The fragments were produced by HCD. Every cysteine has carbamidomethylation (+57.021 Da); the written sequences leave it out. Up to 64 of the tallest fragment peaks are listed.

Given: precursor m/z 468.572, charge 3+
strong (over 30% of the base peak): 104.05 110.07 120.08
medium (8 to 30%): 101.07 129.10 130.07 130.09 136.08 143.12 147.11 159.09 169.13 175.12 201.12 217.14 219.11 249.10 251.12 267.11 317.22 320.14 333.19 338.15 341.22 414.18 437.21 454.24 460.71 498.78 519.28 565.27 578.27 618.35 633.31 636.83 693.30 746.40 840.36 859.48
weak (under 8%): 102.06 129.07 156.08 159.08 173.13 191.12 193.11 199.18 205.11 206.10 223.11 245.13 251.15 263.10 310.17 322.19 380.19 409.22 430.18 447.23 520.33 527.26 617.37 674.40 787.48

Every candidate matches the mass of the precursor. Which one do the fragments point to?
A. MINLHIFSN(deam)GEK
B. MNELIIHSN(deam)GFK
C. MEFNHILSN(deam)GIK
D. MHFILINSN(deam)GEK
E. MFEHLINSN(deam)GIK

E, namely MFEHLINSN(deam)GIK.

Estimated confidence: high
Fragment annotation: y1 at 147.11, y3 at 317.22, y5 at 519.28, y6 at 633.31, y7 at 746.40, y8 at 859.48, y9^2 at 498.78, y11^2 at 636.83, y1-H2O at 129.10, y1-NH3 at 130.09, a2 at 251.12, int(EH-H2O) at 249.10, int(HL) at 251.15, int(EH) at 267.11, int(LIN) at 341.22, int(EHL) at 380.19, int(FEH) at 414.18, int(FEHL) at 527.26, E immonium at 102.06, M immonium at 104.05, H immonium at 110.07, F immonium at 120.08